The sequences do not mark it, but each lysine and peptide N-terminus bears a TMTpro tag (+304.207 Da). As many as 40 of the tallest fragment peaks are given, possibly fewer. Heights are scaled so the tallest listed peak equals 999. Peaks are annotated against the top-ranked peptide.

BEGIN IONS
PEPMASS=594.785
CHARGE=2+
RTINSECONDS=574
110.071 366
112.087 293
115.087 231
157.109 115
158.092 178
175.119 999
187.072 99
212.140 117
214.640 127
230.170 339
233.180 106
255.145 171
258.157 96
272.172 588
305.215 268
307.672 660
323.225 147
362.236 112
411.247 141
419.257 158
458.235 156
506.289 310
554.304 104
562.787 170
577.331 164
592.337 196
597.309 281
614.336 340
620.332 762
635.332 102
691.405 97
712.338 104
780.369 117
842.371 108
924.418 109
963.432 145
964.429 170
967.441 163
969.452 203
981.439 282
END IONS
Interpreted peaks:
y(1)+ +R	175.119
b(1)+ +G	362.236
b(3)+ +SG	506.289
b(4)+ +E	635.332
y(1)-H2O+	157.109
y(1)-NH3+	158.092
y(2)-H2O+	258.157
precursor-CH4SO++	562.787
R-NH3 immonium	112.087
tag ion	305.215
Best hit: GSGEM(ox)MTR [65%]; or GSGEMM(ox)TR [35%]
Protein: Dynamin-like GTPase OPA1, mitochondrial (OPA1, O60313) | Organism: Homo sapiens | Precursor neutral mass: 1187.555 Da

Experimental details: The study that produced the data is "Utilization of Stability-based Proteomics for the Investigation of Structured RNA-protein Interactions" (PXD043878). Organism: Homo sapiens. Experimental condition: strain: LNCaP; material: nuclear lysate. The proteins underwent trypsin digestion. The fragmentation method was HCD, and the measurements were made on Orbitrap Exploris 480.